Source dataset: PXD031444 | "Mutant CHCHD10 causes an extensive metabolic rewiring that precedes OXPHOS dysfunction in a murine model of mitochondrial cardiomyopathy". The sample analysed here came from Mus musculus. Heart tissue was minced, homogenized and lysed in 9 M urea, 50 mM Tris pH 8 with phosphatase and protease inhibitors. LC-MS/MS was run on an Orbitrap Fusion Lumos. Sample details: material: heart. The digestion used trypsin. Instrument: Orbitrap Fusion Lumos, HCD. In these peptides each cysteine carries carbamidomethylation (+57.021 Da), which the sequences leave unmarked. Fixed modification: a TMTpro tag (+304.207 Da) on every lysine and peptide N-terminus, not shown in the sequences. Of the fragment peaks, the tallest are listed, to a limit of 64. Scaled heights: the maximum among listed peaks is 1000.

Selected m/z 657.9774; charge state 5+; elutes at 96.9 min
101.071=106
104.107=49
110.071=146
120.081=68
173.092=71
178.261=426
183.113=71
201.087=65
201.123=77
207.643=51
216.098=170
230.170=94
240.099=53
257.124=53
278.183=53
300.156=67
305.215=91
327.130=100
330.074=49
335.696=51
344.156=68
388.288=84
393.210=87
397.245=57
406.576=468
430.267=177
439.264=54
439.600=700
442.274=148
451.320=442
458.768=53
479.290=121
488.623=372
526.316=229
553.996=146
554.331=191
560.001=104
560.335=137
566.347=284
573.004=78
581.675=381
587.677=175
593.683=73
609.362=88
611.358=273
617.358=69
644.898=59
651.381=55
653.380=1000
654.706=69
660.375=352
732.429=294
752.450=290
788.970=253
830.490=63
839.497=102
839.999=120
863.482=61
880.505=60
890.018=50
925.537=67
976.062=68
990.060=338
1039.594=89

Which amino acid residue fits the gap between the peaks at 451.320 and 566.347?
Spacing 115.027 -> aspartate (D), residue mass 115.027.

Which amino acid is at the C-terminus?
K = lysine.

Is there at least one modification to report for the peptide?
The answer is no.

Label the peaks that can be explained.
y3 = 653.380, b6^3 = 439.600, b5^3 = 406.576, y1 = 451.320, b7^3 = 488.623, b12^3 = 660.375, b12^2 = 990.060, b7^2 = 732.429, y4 = 752.450, y2 = 566.347, b8^2 = 788.970, b8^3 = 526.316, int. SQ = 216.098, b1 = 442.274, imm H = 110.071, b9^3 13C = 560.335, b9^2 13C = 839.999, imm Q = 101.071, b9^3 = 560.001, b9^2 = 839.497, cleaved tag = 305.215, b13^2 = 1039.594, b5^2 = 609.362, b4^2 = 393.210, int. IS = 201.123, b10^3 = 593.683, int. TA = 173.092, int. IS-H2O = 183.113, b11^3 = 617.358, int. SQQ = 344.156, imm F = 120.081, b11^2 = 925.537, int. AEV = 300.156, int. AE = 201.087, b9-H2O^2 = 830.490, y5-NH3 = 863.482, y5 = 880.505, b2^2 = 278.183, int. QQ = 257.124, b3^2 = 335.696, b10^2 = 890.018

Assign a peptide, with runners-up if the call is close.
- HIDDKVFLTTAEVISQQVSDK, 0.99

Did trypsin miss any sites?
1 missed, following K5.

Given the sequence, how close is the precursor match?
The error is +2.1 ppm relative to the theoretical m/z of 657.9760.